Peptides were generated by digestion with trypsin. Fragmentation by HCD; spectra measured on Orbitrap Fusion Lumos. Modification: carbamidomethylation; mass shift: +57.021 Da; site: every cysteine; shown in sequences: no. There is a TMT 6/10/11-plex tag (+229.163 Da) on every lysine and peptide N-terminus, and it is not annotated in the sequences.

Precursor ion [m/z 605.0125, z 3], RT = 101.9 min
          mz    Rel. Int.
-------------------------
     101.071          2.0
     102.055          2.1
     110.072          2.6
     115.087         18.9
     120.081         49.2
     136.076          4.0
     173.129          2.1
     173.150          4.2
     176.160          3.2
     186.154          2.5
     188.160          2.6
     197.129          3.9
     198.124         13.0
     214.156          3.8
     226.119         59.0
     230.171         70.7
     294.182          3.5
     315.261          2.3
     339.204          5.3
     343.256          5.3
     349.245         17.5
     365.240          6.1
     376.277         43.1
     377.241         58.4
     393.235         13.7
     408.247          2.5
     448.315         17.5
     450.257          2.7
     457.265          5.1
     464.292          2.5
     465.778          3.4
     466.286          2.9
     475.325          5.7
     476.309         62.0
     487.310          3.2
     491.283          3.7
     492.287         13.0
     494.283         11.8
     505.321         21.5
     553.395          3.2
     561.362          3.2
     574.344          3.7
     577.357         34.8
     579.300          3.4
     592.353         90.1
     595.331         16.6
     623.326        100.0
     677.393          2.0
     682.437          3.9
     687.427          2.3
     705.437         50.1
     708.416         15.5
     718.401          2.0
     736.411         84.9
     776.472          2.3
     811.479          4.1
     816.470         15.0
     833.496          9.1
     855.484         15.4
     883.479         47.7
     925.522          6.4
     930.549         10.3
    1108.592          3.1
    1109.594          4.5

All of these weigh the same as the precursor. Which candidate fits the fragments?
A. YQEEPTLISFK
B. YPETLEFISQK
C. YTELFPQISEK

Answer C: YTELFPQISEK. Matched b and y ions per candidate: 2 for A, 2 for B and 13 for C.

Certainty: confident, 99%
Labelled peaks: immonium Q = 101.07 | immonium E = 102.06 | immonium F = 120.08 | immonium Y = 136.08 | internal PQ-CO = 198.12 | internal PQ = 226.12 | cleaved tag = 230.17 | internal PQI = 339.20 | a1+ = 365.24 | y1+ = 376.28 | b1+ = 393.24 | y5-H2O++ = 408.25 | y6-NH3++ = 457.27 | y6++ = 465.78 | a2+ = 466.29 | y2-H2O+ = 487.31 | b2+ = 494.28 | y2+ = 505.32 | y3-H2O+ = 574.34 | y3+ = 592.35 | a3+ = 595.33 | b3+ = 623.33 | y4-H2O+ = 687.43 | y4+ = 705.44 | a4+ = 708.42 | b4-H2O+ = 718.40 | b4+ = 736.41 | y5-NH3+ = 816.47 | y5+ = 833.50 | a5+ = 855.48 | b5+ = 883.48 | y6+ = 930.55 | b7+ = 1108.59